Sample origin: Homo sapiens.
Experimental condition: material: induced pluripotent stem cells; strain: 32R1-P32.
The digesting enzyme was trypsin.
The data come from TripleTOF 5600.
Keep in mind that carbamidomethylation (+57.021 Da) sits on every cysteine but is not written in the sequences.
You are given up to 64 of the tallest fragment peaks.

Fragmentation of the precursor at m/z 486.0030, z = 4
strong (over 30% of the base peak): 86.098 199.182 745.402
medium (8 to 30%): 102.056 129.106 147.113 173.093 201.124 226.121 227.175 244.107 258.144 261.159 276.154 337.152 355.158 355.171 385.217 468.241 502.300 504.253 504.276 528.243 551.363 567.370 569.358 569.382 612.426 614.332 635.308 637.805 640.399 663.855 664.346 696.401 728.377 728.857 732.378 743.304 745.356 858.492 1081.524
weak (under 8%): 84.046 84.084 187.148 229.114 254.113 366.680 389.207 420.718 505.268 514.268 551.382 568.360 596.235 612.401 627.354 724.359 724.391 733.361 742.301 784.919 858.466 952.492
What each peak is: y1 +K 147.113, y2 +E 276.154, y4 +EV 504.276, y5 +M 635.308, y6++ +P 366.680, y10++ 614.332, y11++ +V 663.855, y12++ +E 728.377, y13++ +L 784.919, y2-H2O 258.144, b3-H2O 254.113, b4-H2O 355.158, b5-H2O 468.241, a1 102.056, a2 173.093, int. VER 385.217, Imm-L/I 86.098
Peptide call: EAATLEVERPLPMEVEK (99%)
PTMs: none | Calculated monoisotopic mass: 1939.9925 Da | Error: -4.9 ppm | Intensity explained: 28% | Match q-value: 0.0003 | Protein's organism: Homo sapiens